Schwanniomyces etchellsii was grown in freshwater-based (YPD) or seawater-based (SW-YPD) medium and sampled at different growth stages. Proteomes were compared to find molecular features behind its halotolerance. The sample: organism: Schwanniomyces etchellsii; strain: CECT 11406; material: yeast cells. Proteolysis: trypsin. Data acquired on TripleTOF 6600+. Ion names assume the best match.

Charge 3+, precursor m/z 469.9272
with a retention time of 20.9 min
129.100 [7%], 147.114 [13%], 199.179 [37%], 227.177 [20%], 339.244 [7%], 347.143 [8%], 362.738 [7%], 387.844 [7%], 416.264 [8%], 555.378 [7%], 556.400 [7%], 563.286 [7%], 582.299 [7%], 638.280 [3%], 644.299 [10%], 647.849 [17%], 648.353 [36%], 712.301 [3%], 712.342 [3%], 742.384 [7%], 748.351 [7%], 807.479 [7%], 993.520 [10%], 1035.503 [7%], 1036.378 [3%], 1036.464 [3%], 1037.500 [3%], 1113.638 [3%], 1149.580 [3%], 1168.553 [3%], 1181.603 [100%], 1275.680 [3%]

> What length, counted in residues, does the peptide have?
Number of residues: 13.

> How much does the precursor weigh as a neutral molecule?
It comes to 1406.760 Da, via (m/z − 1.00728) × 3.

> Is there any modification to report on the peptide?
No, nothing to report.

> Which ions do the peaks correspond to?
y1+ +K 147.114
y7+ 807.479
y11+ 1181.603
y12++ +L 647.849
b2+ +LL 227.177
y11-H2O++ 582.299
a2+ 199.179

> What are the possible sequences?
LLGMDADHPVLVK - confident, 99%

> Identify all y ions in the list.
y1, y7, y11 and y12.